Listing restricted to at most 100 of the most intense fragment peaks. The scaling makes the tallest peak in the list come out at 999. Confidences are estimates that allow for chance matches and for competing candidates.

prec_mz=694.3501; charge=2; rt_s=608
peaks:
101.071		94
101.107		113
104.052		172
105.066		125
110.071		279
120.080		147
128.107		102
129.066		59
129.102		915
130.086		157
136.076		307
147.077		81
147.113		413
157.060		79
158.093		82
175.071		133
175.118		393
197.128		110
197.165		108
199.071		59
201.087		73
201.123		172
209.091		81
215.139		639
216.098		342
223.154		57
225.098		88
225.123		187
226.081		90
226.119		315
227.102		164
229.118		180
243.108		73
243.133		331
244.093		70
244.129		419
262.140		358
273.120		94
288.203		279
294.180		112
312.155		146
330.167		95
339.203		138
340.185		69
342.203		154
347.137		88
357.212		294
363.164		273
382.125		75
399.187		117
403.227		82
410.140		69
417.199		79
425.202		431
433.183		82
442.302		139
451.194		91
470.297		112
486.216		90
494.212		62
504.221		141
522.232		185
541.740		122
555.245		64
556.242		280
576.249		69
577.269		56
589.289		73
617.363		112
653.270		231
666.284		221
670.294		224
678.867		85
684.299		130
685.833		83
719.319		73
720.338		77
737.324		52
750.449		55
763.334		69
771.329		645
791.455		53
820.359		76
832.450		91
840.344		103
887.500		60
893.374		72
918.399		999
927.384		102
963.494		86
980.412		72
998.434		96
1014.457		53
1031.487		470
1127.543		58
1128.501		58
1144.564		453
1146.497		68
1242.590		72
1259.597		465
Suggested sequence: KDLLFSQMYDK
How sure: very high, 99%
Error: +0.2 ppm | Share of listed intensity explained: 59% | Bonds covered: 10 of 10 | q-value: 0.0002 | Residues whose order the peaks leave open: none
Explained peaks:
ion	m/z
Q immonium	101.071
a(1)	101.107
M immonium	104.052
F immonium	120.080
y(1)-H2O	129.102
y(1)-NH3	130.086
Y immonium	136.076
y(1)	147.113
int. DL-CO	201.123
int. SQ	216.098
b(2)-H2O	226.119
b(2)-NH3	227.102
int. DL	229.118
b(2)	244.129
y(2)	262.140
b(3)-H2O	339.203
b(3)-NH3	340.185
int. DLL	342.203
int. SQM	347.137
b(3)	357.212
int. FSQ	363.164
int. MYD	410.140
y(3)	425.202
a(4)	442.302
y(7)-NH3²⁺	451.194
b(4)	470.297
y(4)	556.242
b(5)	617.363
y(5)-H2O	666.284
y(5)	684.299
parent-NH3²⁺	685.833
y(6)	771.329
b(7)	832.450
y(7)	918.399
b(8)	963.494
y(8)-NH3	1014.457
y(8)	1031.487
y(9)-NH3	1127.543
y(9)	1144.564
y(10)	1259.597

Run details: The proteins were cleaved with trypsin. For these measurements the instrument was Orbitrap Fusion Lumos.